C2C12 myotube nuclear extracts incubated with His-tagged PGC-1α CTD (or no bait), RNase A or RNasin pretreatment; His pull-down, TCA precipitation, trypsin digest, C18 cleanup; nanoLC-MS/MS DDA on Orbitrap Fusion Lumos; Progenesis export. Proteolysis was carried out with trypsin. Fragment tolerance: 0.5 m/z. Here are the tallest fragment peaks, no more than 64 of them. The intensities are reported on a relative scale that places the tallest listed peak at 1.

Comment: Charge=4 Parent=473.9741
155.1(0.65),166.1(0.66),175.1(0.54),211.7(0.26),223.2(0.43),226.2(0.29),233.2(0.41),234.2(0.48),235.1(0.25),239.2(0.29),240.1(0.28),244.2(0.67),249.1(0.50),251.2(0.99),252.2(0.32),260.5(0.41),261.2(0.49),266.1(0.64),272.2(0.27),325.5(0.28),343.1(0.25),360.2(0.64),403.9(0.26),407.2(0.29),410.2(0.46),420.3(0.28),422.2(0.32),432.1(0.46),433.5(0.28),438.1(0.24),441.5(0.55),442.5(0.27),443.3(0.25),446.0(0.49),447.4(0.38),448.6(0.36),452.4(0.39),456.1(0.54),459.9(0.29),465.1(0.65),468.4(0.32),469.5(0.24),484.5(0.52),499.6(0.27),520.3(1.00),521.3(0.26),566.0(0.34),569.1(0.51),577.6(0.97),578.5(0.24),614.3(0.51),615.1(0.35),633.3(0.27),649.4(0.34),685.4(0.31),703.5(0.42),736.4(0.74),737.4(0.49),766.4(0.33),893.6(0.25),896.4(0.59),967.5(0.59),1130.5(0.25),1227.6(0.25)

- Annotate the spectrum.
  175.1 = y(1) +R | 360.2 = y(3) +GK | 520.3 = y(4) +C[Carbamidomethyl] | 649.4 = y(5) +E | 325.5 = y(5)^2 | 736.4 = y(6) +S | 896.4 = y(7) +C[Carbamidomethyl] | 967.5 = y(8) +A | 484.5 = y(8)^2 | 1130.5 = y(9) +Y | 566.0 = y(9)^2 | 1227.6 = y(10) +P | 614.3 = y(10)^2 | 410.2 = y(10)^3 | 251.2 = b(2) +IH | 499.6 = b(9)^2 | 233.2 = b(2)-H2O | 223.2 = a(2) | 521.3 = y(4) isotope

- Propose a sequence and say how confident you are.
  IHTGEKPYAC[Carbamidomethyl]SEC[Carbamidomethyl]GKR
Est. probability: 99%

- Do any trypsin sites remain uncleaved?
  Uncut after K15; total 1.

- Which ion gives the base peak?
  Ion y(4) is the peak at m/z 520.3: the last 4 residues (CGKR), charge 1+.